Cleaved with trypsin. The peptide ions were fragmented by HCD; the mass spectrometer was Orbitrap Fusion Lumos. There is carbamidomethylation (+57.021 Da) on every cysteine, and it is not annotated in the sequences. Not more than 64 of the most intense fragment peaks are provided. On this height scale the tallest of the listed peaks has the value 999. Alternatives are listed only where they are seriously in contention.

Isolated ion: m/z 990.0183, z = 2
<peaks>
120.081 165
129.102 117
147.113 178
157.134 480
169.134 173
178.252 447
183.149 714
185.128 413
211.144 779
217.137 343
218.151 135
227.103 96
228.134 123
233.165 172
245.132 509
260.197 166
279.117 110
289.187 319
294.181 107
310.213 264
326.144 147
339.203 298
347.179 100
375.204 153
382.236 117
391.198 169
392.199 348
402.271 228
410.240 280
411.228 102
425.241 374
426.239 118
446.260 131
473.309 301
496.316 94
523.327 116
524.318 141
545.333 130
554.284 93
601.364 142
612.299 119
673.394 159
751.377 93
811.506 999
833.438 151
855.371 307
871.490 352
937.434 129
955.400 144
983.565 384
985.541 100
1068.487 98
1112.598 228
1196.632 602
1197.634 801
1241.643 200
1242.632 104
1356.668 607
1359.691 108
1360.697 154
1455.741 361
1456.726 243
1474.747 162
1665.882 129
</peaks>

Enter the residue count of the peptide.
It has 19 residues.

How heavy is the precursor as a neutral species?
M = (m/z − 1.00728) × 2 = 1978.022 Da.

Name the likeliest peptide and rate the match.
1) ALEPLVDEEGDPLQAIAAK (99%)

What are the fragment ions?
  147.113 y1+
  218.151 y2+
  289.187 y3+
  402.271 y4+
  473.309 y5+
  601.364 y6+
  811.506 y8+
  983.565 y10+
  1112.598 y11+
  1241.643 y12+
  1356.668 y13+
  1455.741 y14+
  1665.882 y16+
  833.438 y16++
  185.128 b2+
  411.228 b4+
  524.318 b5+
  129.102 y1-H2O+
  157.134 a2+
  496.316 a5+
  310.213 internal PLV
  339.203 internal PLQ
  410.240 internal PLQA
  425.241 internal PLVD
  523.327 internal PLQAI
  554.284 internal PLVDE